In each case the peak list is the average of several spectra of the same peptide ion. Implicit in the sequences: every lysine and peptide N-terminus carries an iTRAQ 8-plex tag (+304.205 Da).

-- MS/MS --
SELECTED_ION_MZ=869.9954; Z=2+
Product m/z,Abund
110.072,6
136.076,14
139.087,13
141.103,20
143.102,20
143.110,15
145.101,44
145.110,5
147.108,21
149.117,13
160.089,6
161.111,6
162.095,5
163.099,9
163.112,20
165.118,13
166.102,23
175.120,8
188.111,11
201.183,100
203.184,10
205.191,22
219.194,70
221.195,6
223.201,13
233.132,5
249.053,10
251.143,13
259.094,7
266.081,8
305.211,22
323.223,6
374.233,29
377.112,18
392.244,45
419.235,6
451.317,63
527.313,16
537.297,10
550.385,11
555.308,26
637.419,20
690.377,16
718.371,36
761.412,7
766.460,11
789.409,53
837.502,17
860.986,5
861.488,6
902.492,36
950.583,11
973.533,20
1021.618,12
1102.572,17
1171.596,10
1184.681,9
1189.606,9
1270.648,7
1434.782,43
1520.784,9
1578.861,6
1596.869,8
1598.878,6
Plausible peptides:
- SYYALAESVK, 0.99
PTMs: only the fixed ones; Calculated monoisotopic mass: 1737.9763 Da; Cleavages seen: 9 of 9; Organism: Escherichia coli; Residues the ladder does not order: none
Annotated peaks: 136.076 imm Y; 305.211 cleaved tag; 392.244 b_1; 419.235 int. YALA; 451.317 y_1; 527.313 a_2; 537.297 b_2-H2O; 550.385 y_2; 555.308 b_2; 637.419 y_3; 690.377 a_3; 718.371 b_3; 761.412 a_4; 766.460 y_4; 789.409 b_4; 837.502 y_5; 860.986 parent-H2O²⁺; 861.488 parent-NH3²⁺; 902.492 b_5; 950.583 y_6; 973.533 b_6; 1021.618 y_7; 1102.572 b_7; 1171.596 b_8-H2O; 1184.681 y_8; 1189.606 b_8

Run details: Organism of origin: Escherichia coli. Fragmentation by HCD.